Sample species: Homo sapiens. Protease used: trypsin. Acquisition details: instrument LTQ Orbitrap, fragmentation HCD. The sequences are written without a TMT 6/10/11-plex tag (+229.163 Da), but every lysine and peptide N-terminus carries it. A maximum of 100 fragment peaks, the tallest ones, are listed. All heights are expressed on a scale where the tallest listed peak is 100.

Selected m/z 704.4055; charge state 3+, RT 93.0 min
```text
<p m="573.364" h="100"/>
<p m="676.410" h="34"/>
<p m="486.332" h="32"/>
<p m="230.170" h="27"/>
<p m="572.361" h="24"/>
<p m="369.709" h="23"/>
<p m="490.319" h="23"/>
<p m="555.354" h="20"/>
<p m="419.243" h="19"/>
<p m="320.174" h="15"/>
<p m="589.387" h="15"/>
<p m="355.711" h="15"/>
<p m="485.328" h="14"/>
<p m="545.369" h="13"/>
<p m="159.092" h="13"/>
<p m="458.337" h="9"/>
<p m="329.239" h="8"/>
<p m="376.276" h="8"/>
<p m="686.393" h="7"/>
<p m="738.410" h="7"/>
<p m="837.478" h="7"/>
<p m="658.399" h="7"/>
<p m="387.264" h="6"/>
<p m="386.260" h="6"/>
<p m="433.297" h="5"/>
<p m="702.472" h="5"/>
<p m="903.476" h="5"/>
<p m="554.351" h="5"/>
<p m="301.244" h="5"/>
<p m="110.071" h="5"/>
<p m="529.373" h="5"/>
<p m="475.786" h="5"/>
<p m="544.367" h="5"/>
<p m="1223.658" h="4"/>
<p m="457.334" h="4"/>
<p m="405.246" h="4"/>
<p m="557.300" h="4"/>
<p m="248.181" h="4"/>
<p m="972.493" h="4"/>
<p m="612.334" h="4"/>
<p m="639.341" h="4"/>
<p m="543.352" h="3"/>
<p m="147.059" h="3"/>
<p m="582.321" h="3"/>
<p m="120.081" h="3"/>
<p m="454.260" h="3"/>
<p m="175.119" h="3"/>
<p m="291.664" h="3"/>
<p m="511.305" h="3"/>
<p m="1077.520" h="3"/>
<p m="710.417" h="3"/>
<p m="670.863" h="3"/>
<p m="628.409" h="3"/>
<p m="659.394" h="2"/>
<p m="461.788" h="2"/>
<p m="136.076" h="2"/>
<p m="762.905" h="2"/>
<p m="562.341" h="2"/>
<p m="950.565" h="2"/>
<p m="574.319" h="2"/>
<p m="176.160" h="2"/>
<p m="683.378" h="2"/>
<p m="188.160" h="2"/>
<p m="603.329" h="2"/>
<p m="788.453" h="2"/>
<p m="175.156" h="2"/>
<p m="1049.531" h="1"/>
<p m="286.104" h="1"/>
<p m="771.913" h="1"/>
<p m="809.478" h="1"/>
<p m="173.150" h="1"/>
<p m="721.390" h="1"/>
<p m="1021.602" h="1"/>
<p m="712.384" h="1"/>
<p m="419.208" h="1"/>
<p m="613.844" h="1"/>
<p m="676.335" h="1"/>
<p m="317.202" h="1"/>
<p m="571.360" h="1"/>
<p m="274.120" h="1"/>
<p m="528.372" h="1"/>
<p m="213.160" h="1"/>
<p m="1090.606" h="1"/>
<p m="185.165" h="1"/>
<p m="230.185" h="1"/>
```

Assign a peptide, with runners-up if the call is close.
SHQGVVIASDWLVGGK (99%)

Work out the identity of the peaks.
110.071 is Imm-H; 159.092 is Imm-W; 230.170 is intact tag; 291.664 is b3++; 317.202 is b1; 320.174 is b4++; 369.709 is b5++; 376.276 is y1; 419.243 is b6++; 433.297 is y2; 454.260 is b2; 475.786 is b7++; 490.319 is y3; 511.305 is b8++; 572.361 is y4-NH3; 582.321 is b3; 589.387 is y4; 603.329 is b10-H2O++; 612.334 is b10++; 639.341 is b4; 702.472 is y5; 710.417 is a5; 721.390 is b5-NH3; 738.410 is b5; 837.478 is b6; 950.565 is b7; 1021.602 is b8; 1090.606 is y8; 1223.658 is b10

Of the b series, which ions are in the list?
b1, b2, b3, b4, b5, b6, b7, b8 and b10.